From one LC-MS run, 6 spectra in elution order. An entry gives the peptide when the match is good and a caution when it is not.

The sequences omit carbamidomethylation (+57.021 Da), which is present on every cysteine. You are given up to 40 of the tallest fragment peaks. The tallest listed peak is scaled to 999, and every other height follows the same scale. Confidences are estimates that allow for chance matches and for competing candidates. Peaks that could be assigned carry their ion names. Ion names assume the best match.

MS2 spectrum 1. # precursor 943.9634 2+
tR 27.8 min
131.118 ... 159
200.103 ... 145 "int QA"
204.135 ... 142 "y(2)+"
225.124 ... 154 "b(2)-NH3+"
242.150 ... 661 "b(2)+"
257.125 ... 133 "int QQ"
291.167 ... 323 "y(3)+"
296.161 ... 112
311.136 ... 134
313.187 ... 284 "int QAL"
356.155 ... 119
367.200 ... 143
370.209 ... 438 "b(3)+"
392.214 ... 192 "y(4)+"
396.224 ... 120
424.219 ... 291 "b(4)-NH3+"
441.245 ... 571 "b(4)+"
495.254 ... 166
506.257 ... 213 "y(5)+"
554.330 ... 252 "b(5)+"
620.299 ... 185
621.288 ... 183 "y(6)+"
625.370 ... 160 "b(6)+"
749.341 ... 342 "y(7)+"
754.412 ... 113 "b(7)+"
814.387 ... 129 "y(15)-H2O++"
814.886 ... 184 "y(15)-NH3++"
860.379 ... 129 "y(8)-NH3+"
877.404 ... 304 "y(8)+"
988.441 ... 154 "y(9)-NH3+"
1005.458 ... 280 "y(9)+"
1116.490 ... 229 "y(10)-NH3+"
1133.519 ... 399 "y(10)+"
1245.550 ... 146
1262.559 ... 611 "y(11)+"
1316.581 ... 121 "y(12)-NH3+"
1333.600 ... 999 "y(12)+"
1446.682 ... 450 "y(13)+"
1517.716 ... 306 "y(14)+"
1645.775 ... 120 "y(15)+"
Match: LQQALAEQQQQN(deam)NTSGK (possible); alternatively LQQALAEQQQQ(deam)NNTSGK (possible)

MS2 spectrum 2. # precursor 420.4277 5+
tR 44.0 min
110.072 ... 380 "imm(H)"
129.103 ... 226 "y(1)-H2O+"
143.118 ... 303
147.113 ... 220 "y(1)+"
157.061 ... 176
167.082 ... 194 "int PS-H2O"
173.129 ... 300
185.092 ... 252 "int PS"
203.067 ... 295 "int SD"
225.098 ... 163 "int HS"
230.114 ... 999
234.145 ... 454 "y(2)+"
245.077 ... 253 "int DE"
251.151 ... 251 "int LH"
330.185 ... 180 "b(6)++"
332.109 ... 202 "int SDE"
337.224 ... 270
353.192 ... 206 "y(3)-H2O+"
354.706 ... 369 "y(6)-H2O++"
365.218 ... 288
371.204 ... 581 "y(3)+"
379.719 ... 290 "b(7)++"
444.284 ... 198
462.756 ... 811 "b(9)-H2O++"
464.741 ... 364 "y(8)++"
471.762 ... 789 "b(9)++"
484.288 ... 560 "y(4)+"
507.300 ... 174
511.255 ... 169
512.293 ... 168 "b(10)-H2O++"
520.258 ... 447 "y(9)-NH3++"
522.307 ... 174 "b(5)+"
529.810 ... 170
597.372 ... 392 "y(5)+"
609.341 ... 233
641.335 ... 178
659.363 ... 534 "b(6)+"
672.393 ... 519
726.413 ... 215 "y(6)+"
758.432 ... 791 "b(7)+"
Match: ASLHLHVPSVQSDELLHSK via the M+1 peak (probable)

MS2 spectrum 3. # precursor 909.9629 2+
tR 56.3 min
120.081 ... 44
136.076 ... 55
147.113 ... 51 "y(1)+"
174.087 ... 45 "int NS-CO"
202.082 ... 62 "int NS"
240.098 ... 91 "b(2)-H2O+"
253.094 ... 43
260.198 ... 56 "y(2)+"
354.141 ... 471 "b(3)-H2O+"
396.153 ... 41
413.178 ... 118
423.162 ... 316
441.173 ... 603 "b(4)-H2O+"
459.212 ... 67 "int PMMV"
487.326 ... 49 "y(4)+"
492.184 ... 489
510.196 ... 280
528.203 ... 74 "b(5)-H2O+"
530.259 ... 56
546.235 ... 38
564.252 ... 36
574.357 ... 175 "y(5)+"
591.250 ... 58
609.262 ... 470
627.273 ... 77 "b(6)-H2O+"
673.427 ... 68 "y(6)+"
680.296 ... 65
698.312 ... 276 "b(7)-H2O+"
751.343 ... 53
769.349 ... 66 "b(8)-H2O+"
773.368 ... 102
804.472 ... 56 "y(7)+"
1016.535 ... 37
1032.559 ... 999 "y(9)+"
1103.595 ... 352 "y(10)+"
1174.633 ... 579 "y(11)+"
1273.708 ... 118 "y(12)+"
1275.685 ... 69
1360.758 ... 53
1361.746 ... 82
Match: Q(deam)QNSSVAAPMMVSNILK (possible); alternatively QQNSSVAAPMMVSNILK via the M+1 peak (possible)

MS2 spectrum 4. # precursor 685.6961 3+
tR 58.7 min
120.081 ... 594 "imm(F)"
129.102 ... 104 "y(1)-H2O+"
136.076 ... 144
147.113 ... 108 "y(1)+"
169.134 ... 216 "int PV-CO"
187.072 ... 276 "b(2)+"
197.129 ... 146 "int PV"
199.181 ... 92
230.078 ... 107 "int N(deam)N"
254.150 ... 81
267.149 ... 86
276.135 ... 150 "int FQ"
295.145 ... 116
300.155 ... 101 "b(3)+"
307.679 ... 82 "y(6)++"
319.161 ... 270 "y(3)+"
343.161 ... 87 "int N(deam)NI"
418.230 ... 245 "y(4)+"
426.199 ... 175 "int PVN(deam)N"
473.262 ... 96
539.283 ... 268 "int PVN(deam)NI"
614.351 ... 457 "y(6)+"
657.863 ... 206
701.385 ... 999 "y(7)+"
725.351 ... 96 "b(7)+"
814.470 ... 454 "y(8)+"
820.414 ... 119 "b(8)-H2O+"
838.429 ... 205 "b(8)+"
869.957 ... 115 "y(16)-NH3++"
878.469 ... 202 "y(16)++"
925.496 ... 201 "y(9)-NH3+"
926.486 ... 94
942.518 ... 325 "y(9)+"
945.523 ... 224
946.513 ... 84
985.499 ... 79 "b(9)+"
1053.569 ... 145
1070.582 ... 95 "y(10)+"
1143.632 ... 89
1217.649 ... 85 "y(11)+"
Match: EGLPVN(deam)NIFQQISPVVGDK (possible); alternatively EGLPVNN(deam)IFQQISPVVGDK (possible)

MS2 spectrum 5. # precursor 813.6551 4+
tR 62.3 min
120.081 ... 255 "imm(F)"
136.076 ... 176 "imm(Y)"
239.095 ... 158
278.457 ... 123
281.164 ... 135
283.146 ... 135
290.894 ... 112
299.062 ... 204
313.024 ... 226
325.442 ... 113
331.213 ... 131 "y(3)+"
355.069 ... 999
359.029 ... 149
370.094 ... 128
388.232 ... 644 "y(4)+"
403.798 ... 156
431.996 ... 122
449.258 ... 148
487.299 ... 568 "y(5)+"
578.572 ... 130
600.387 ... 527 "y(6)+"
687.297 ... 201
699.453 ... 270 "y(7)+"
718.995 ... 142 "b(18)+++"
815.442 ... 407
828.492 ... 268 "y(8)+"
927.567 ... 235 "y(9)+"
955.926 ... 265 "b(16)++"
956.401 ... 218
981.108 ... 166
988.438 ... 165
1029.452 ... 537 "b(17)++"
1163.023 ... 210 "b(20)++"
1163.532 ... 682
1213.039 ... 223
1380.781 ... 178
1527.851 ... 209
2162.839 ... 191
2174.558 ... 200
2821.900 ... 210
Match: KKEESKEEDELGYDDDFPVAVEVIVGGVR (probable)

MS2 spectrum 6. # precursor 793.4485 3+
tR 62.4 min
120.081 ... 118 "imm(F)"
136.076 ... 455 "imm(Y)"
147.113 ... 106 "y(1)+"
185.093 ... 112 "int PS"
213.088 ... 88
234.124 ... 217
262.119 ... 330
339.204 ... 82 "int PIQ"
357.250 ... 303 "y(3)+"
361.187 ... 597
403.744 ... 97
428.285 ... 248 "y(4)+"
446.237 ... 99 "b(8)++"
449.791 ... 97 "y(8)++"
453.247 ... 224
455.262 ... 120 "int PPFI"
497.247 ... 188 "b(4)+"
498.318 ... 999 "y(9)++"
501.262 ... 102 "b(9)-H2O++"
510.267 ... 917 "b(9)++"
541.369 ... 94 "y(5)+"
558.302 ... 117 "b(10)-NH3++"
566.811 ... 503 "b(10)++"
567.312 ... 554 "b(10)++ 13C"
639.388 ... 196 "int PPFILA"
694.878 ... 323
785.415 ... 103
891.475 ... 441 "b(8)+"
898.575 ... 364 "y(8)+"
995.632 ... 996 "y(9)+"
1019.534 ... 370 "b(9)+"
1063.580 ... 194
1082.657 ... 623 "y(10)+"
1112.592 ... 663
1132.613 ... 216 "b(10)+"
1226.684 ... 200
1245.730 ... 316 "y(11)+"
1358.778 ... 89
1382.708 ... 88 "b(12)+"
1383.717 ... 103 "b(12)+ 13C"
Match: NPERPSPIQLYSPPFILAPIK via the M+1 peak (probable)

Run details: organism=Homo sapiens. Peptides were produced with trypsin as the protease. Peptides were fragmented with HCD.